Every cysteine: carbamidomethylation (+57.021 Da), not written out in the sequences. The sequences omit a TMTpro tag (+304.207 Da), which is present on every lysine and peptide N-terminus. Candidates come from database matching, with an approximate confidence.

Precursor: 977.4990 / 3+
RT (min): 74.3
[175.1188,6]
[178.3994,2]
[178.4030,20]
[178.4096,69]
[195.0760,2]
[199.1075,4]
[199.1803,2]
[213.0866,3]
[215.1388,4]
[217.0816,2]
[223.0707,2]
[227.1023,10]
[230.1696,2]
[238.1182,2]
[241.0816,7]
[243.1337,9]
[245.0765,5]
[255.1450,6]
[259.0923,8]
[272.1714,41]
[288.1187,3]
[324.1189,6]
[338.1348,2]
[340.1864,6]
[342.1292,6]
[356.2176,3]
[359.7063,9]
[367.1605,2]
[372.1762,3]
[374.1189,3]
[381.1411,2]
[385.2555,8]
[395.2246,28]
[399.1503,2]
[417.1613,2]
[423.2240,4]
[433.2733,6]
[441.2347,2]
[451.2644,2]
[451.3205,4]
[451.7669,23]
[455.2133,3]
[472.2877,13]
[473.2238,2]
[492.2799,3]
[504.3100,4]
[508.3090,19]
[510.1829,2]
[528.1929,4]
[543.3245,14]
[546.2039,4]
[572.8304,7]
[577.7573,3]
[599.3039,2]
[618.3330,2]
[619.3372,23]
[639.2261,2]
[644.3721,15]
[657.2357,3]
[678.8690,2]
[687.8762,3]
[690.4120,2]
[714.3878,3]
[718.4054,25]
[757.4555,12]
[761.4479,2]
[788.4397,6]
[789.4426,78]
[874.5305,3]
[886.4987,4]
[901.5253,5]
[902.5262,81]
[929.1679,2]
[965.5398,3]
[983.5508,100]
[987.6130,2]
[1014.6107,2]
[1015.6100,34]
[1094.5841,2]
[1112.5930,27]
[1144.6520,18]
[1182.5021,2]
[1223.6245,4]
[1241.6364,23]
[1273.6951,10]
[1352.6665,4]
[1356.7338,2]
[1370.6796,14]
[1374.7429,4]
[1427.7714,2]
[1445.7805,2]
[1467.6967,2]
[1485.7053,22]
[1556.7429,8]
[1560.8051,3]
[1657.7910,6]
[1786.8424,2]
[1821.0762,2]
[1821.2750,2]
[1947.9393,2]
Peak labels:
| m/z | ion |
|---|---|
| 175.1188 | y1 +R |
| 272.1714 | y2 +P |
| 385.2555 | y3 +L |
| 472.2877 | y4 +S |
| 543.3245 | y5 +A |
| 644.3721 | y6 +T |
| 757.4555 | y7 +L |
| 886.4987 | y8 +E |
| 983.5508 | y9 +P |
| 492.2799 | y9^2 |
| 1112.5930 | y10 +E |
| 1241.6364 | y11 +E |
| 1370.6796 | y12 +E |
| 1485.7053 | y13 +D |
| 1556.7429 | y14 +A |
| 1657.7910 | y15 +T |
| 1786.8424 | y16 +E |
| 433.2733 | b1 +Q |
| 504.3100 | b2 +A |
| 619.3372 | b3 +D |
| 718.4054 | b4 +V |
| 789.4426 | b5 +A |
| 902.5262 | b6 +L |
| 1015.6100 | b7 +L |
| 1144.6520 | b8 +E |
| 1273.6951 | b9 +E |
| 1374.7429 | b10 +T |
| 1445.7805 | b11 +A |
| 1560.8051 | b12 +D |
| 1947.9393 | b15 +EEE |
| 255.1450 | y2-NH3 |
| 965.5398 | y9-H2O |
| 1094.5841 | y10-H2O |
| 1223.6245 | y11-H2O |
| 1352.6665 | y12-H2O |
| 1467.6967 | y13-H2O |
| 1356.7338 | b10-H2O |
| 1427.7714 | b11-H2O |
| 690.4120 | a4 |
| 761.4479 | a5 |
| 874.5305 | a6 |
| 987.6130 | a7 |
| 199.1075 | int EP-CO |
| 215.1388 | int LT |
| 217.0816 | int DE-CO |
| 227.1023 | int EP |
| 241.0816 | int EE-H2O |
| 243.1337 | int LE |
| 245.0765 | int DE |
| 259.0923 | int EE |
| 288.1187 | int TAD |
| 340.1864 | int PEL |
| 356.2176 | int LLE |
| 372.1762 | int LEE |
| 374.1189 | int DEE |
| 417.1613 | int ETAD |
| 441.2347 | int PELT |
| 473.2238 | int LEET |
| 599.3039 | int PELTAS |
Ranked matches:
  QADVALLEETADEEEPELTASLPR (0.99)
Mods: only the fixed ones
Calculated monoisotopic mass: 2929.4729 Da
Intensity explained: 73%
Cleavages seen: 23 of 23
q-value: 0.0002
Protein's organism: Homo sapiens
Order taken from the database: none

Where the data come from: The sample under study is from Homo sapiens. The study tests whether degrading MDM2 (KTX-049, KT-253) activates p53 more potently than inhibiting it (DS-3032) in Merkel cell carcinoma. In this dataset, virus-positive MCC cell lines MKL-1 and WaGa were treated in triplicate with DMSO, KTX-049 or DS-3032 for 1 or 24 h. Their proteomes were profiled by TMT multiplexing, with each run being one fraction of a cell-line plex. Proteolytic enzyme: trypsin. Instrument: Orbitrap Fusion Lumos; fragmentation: HCD.